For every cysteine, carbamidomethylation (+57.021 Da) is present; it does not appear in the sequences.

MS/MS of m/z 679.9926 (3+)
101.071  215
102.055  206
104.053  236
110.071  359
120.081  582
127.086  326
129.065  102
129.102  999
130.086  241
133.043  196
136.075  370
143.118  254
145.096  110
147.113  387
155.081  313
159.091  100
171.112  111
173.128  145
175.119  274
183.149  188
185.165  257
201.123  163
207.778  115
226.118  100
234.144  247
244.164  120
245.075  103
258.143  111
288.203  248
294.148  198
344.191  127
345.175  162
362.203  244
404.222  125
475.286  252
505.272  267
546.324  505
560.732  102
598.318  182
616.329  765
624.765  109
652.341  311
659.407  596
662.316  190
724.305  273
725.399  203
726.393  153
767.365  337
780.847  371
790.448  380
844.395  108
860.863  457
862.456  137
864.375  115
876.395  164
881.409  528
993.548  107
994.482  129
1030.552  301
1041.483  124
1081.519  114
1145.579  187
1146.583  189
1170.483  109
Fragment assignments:
- 147.113: y1
- 234.144: y2
- 362.203: y3
- 475.286: y4
- 546.324: y5
- 659.407: y6
- 790.448: y7
- 155.081: b2
- 876.395: b8
- 560.732: b10²⁺
- 624.765: b11²⁺
- 129.102: y1-H2O
- 130.086: y1-NH3
- 344.191: y3-H2O
- 345.175: y3-NH3
- 127.086: a2
- 101.071: imm Q
- 102.055: imm E
- 104.053: imm M
Peptide call: GPMSM(ox)KEVDEQMLAIQSK
Posterior probability: 55%
Runners-up: GPM(ox)SMKEVDEQMLAIQSK, probability 40%
From protein: Tubulin beta-6 chain (TUBB6, Q9BUF5)
Protein's organism: Homo sapiens
Measured neutral mass: 2036.956 Da

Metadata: Organism(s): Homo sapiens. The proteins had been digested by trypsin. The fragmentation method was HCD, and the measurements were made on Q Exactive.